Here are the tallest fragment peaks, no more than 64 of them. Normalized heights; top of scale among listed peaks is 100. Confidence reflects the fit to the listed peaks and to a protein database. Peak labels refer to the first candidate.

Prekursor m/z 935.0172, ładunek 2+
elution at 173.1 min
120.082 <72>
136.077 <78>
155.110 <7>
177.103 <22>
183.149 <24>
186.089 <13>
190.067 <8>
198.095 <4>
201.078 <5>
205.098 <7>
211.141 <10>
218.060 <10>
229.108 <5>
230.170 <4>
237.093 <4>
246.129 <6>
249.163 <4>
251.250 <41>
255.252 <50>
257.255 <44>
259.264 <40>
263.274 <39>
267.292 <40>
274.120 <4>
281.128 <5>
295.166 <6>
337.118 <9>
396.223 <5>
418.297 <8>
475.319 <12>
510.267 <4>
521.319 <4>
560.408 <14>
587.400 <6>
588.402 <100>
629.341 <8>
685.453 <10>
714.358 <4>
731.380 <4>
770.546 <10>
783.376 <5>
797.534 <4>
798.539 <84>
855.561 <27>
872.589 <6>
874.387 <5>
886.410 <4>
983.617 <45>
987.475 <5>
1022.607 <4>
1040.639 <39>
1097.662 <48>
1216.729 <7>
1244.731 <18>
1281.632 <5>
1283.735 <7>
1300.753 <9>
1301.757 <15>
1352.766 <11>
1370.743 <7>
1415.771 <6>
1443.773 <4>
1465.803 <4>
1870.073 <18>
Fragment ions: 120.08 (imm. F); 136.08 (imm. Y); 177.10 (int GF-CO); 186.09 (int GQ); 205.10 (int GF); 218.06 (int GC[+57.0215]); 246.13 (int C[+57.0215]I-CO); 274.12 (int C[+57.0215]I); 295.17 (y2); 396.22 (int PIGQ); 418.30 (b1); 475.32 (b2); 510.27 (int PIGQGG); 560.41 (a3); 588.40 (b3); 685.45 (b4); 770.55 (a5); 798.54 (b5); 855.56 (b6); 886.41 (y8); 983.62 (b7); 1040.64 (b8); 1097.66 (b9); 1216.73 (a10); 1244.73 (b10); 1281.63 (y12); 1283.74 (b11-H2O); 1301.76 (b11); 1443.77 (b12-H2O)
Top hit: [+304.2071]-LGLPIGQGGFGC[+57.0215]IYL - very high
Modified residues: a TMTpro tag on the N-terminus and carbamidomethylation on C12; Precursor error: +0.4 ppm; Matched intensity: 60%; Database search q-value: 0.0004; Residues the ladder does not order: C12-I13, Y14-L15

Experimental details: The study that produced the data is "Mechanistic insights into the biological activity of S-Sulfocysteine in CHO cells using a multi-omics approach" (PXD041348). The sample was taken from Cricetulus griseus. Experimental condition: run type: fraction series; strain: CHO-K1 GS; material: cells; extract: tryptic peptides, high pH reversed-phase fraction; fraction: fraction 4. The proteins were cleaved with trypsin. The instrument was timsTOF Pro.